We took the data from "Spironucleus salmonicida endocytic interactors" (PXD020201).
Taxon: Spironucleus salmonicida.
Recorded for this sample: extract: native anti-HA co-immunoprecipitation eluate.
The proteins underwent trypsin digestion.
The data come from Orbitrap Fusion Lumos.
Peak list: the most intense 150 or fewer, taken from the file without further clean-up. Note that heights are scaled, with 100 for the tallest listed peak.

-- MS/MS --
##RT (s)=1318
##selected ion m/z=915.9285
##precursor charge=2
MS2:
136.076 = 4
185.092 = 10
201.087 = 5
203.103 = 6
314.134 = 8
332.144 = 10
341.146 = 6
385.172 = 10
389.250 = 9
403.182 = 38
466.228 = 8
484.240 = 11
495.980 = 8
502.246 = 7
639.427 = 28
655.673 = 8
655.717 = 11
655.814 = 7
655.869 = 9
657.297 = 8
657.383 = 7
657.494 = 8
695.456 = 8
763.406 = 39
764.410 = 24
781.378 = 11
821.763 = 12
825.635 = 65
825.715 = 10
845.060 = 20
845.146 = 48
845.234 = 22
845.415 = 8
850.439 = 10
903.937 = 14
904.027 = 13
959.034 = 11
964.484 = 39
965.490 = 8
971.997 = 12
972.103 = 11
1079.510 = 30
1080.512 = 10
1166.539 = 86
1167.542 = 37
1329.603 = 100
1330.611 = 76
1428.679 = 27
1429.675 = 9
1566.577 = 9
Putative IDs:
1) TTEAVYSDNSPNYTLR (99%)
Mods: none
Mass error: -0.4 ppm
Share of listed intensity explained: 62%
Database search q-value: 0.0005
Source protein: Uncharacterized protein (SS50377_17335, V6LFG1)
Position in protein: 402-417
Organism: Spironucleus salmonicida
Measured neutral mass: 1829.842 Da
Order not shown by the fragments: P11-Y13, T14-R16
Peak labels: imm. Y at 136.076 | b_2-H2O at 185.092 | internal-EA at 201.087 | b_2 at 203.103 | b_3-H2O at 314.134 | b_3 at 332.144 | b_4-H2O at 385.172 | y_3 at 389.250 | b_4 at 403.182 | b_5-H2O at 484.240 | b_5 at 502.246 | y_6 at 763.406 | y_6 13C at 764.410 | y_7 at 850.439 | y_8 at 964.484 | y_8 13C at 965.490 | y_9 at 1079.510 | y_9 13C at 1080.512 | y_10 at 1166.539 | y_10 13C at 1167.542 | y_11 at 1329.603 | y_11 13C at 1330.611 | y_12 at 1428.679 | y_12 13C at 1429.675